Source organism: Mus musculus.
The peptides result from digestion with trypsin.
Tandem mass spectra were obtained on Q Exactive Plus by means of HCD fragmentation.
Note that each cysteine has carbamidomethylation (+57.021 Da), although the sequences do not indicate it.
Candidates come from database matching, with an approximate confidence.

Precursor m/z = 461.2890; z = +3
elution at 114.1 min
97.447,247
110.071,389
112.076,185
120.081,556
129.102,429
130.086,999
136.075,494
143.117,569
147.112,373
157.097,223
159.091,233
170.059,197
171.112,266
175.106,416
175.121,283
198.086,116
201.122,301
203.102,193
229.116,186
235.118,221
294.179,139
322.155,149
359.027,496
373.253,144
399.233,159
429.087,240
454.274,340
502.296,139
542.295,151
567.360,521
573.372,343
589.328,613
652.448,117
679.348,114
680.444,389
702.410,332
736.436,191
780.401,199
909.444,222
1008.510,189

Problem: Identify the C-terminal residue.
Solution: R, that is, arginine.

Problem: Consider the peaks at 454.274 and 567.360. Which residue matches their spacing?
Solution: A difference of 113.086 is observed; it matches leucine or isoleucine (L/I), residue mass 113.084.

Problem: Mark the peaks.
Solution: y1 +R (175.121), y3 +VV (373.253), y4 +E (502.296), y5 +S (589.328), y6 +I (702.410), b4 (454.274), b5 +I (567.360), b6 +L (680.444), a6 (652.448)

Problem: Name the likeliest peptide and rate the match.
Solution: RTPVILISEVVR
Estimated confidence: high, 99%
Also possible: n/a

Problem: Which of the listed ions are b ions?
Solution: b4, b5 and b6.

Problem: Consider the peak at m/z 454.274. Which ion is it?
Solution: At m/z 454.274 the ion is b4, which denotes the first 4 residues (RTPV), charge 1+.

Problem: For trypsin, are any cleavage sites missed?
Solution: Missed cleavage count: 1; located after R1.

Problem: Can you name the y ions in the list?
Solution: y1, y3, y4, y5 and y6.